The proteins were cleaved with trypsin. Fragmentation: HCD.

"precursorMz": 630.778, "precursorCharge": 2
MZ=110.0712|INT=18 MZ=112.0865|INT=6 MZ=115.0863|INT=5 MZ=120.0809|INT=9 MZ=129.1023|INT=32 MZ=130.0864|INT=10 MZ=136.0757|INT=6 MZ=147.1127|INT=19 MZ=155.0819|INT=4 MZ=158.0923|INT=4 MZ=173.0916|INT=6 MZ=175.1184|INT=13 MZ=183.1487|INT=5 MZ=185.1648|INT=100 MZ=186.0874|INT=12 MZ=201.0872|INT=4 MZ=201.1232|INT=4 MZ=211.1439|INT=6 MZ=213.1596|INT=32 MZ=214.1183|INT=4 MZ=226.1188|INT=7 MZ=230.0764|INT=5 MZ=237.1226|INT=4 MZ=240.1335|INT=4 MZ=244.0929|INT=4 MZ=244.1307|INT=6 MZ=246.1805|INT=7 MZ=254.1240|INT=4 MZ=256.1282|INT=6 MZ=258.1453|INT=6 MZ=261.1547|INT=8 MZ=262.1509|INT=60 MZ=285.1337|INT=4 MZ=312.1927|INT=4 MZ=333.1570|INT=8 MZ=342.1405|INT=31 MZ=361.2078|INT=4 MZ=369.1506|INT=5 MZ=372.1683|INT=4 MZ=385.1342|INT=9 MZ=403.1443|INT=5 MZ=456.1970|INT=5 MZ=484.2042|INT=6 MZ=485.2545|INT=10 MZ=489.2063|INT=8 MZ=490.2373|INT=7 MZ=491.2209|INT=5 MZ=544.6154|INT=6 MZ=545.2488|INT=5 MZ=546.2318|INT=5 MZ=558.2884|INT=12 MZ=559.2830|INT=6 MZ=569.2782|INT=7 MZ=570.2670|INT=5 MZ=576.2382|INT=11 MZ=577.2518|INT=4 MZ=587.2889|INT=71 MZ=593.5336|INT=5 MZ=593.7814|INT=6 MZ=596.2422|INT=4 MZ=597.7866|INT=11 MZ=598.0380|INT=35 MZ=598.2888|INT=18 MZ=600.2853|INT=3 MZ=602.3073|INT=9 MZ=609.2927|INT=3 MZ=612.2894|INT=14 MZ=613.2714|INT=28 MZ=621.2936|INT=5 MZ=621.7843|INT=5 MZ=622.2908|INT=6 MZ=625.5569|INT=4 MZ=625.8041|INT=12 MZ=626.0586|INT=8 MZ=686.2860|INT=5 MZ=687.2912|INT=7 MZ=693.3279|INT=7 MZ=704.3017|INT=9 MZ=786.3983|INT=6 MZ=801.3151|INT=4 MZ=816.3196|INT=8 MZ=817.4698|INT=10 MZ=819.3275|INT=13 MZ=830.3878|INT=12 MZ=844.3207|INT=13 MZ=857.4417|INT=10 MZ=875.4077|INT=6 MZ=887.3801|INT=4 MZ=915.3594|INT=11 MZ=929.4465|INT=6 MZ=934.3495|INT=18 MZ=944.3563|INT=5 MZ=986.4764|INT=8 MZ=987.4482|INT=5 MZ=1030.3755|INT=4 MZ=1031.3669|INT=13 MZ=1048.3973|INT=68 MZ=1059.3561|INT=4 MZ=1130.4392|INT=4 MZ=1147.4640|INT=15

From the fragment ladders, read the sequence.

Precursor: m/z 630.778; charge: 2+; neutral mass: 1259.541 Da.

y ions read from the C-terminal end; the starting point is water plus a proton (19.018):
y(n) 342.1405: +323.1227 = perhaps H + W (order unknown)
y(n) 489.2063: +147.0658 = F
y(n) 576.2382: +87.0319 = S
y(n) 704.3017: +128.0635 = Q
y(n) 819.3275: +115.0258 = D
y(n) 934.3495: +115.0220 = D
y(n) 1048.3973: +114.0478 = N
y(n) 1147.4640: +99.0667 = V
Gap between the last y ion and the whole peptide (MH+): 113.08 = L/I

The steps fix LVNDDQSF{323.1227}, where a mass stands for residues that they leave open. L stands for leucine or isoleucine, which have the same mass.

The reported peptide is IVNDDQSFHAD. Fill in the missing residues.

HAD accounts for the 323.1227 gap (calc. 323.123).
The peptide's calculated mass is 1259.542 Da.

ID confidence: secure, 99%
Peak annotations:
342.1405	y(3)
489.2063	y(4)
576.2382	y(5)
704.3017	y(6)
819.3275	y(7)
934.3495	y(8)
1048.3973	y(9)
1147.4640	y(10)
213.1596	b(2)
686.2860	y(6)-H2O
801.3151	y(7)-H2O
1030.3755	y(9)-H2O
1031.3669	y(9)-NH3
1130.4392	y(10)-NH3
185.1648	a(2)
372.1683	internal-SFH
110.0712	immonium H
120.0809	immonium F